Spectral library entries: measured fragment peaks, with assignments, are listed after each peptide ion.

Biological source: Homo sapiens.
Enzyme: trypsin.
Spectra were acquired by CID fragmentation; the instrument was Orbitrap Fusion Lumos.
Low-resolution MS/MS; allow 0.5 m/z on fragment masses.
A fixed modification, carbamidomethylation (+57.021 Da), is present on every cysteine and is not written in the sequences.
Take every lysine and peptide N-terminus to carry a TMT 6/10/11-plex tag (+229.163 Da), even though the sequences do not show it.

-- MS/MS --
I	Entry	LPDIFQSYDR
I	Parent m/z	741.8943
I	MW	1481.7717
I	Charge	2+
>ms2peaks
1140.52=1.00 [y9]
928.47=0.51 [y7]
555.35=0.43 [b3]
343.21=0.29 [b1]
1308.69=0.28 [b9]
315.30=0.13 [a1]
230.13=0.13
668.46=0.13 [b4]
815.42=0.11 [y6]
733.01=0.08 [precursor-H2O 2+]
943.57=0.08 [b6]
1141.45=0.06 [y9 isotope]
1325.61=0.06
1324.63=0.06
1253.62=0.06
1328.66=0.05
1326.65=0.05
1327.64=0.04
1030.59=0.03 [b7]
376.24=0.03
1024.53=0.03
924.99=0.02
1043.49=0.02 [y8]
720.96=0.02
729.93=0.02
929.47=0.02 [y7 isotope]
1012.50=0.02
1193.60=0.02
540.21=0.02 [y4]
966.43=0.02
523.19=0.02
1122.49=0.02 [y9-H2O]
431.30=0.02
881.13=0.02
506.73=0.02
824.69=0.02
924.12=0.02
769.54=0.01
570.74=0.01
489.37=0.01
ID confidence: 0.99

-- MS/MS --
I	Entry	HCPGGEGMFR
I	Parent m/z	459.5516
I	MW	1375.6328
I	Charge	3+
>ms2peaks
425.71=1.00 [y8 2+]
527.26=0.58 [b2]
434.20=0.34 [b6 2+]
341.19=0.33 [b4 2+]
367.18=0.29 [b1]
510.24=0.27 [y4]
505.77=0.27 [y9 2+]
696.31=0.25 [y6]
453.63=0.24
850.36=0.18 [y8]
264.12=0.16 [b2 2+]
250.11=0.14
369.63=0.13 [b5 2+]
753.29=0.13 [y7]
436.31=0.12
610.13=0.10
450.67=0.10
423.49=0.09
639.29=0.08 [y5]
611.26=0.07
441.79=0.07
443.44=0.06
438.27=0.06
496.68=0.05 [y9-H2O 2+]
528.29=0.05
312.59=0.05
420.26=0.04
447.52=0.04
322.24=0.04 [y2]
376.36=0.04
230.07=0.04
339.26=0.04 [a1]
444.37=0.03
519.70=0.03
601.79=0.03 [b9 2+]
416.65=0.03 [y8-H2O 2+]
192.58=0.03
448.31=0.03
427.68=0.03
361.20=0.02
ID confidence: 0.99

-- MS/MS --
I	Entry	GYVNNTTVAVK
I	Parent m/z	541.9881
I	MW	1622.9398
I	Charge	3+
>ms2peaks
531.31=1.00
575.71=0.93 [b9 2+]
530.58=0.71
625.39=0.67
376.25=0.61 [y1]
475.36=0.39 [y2]
481.62=0.38 [y7 2+]
476.36=0.19
377.25=0.16 [y1 isotope]
490.54=0.15 [b7 2+]
624.75=0.13 [b10 2+]
547.37=0.11
536.39=0.11 [precursor-H2O 3+]
645.44=0.11 [y4]
439.91=0.11 [b6 2+]
521.69=0.09
472.63=0.09 [y7-H2O 2+ or y7-NH3 2+]
642.37=0.07
323.44=0.07
646.44=0.07
524.35=0.06
522.45=0.06
566.69=0.05
509.51=0.05
533.26=0.05
525.56=0.04
546.34=0.04 [y3]
980.58=0.04
962.50=0.04 [b7-NH3]
979.50=0.03 [b7]
510.44=0.03
523.38=0.03
521.02=0.03
477.38=0.03
498.00=0.03
746.51=0.03 [y5]
512.87=0.03
528.40=0.03 [y3-H2O]
567.34=0.03
708.32=0.03
ID confidence: 0.99

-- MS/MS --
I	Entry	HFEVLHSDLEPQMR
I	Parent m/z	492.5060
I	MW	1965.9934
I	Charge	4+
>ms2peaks
479.65=1.00
531.25=1.00 [y4]
719.03=0.74 [b10 2+]
398.96=0.52 [b8 3+]
654.42=0.49 [b9 2+]
266.17=0.45 [y4 2+]
470.37=0.44
483.62=0.30
597.94=0.28 [b8 2+]
436.65=0.26
473.63=0.16
427.36=0.16
532.22=0.14 [y4 isotope]
367.22=0.12 [b1]
434.25=0.10 [y3]
322.26=0.08 [b3 2+]
662.98=0.08 [y11 2+]
660.28=0.07 [y5]
460.84=0.07
306.17=0.07 [y2]
709.80=0.07
464.41=0.06
773.41=0.06 [y6]
855.43=0.05 [b5]
257.69=0.05 [b2 2+]
640.45=0.05
471.50=0.05
392.96=0.05
534.37=0.05
360.61=0.04
645.38=0.04 [b9-H2O 2+]
371.81=0.04
528.41=0.04
480.56=0.03
656.44=0.03
642.27=0.03 [y5-H2O]
417.20=0.03 [y3-NH3]
496.84=0.03 [b6 2+]
486.52=0.03
540.42=0.03 [b7 2+]
ID confidence: 0.99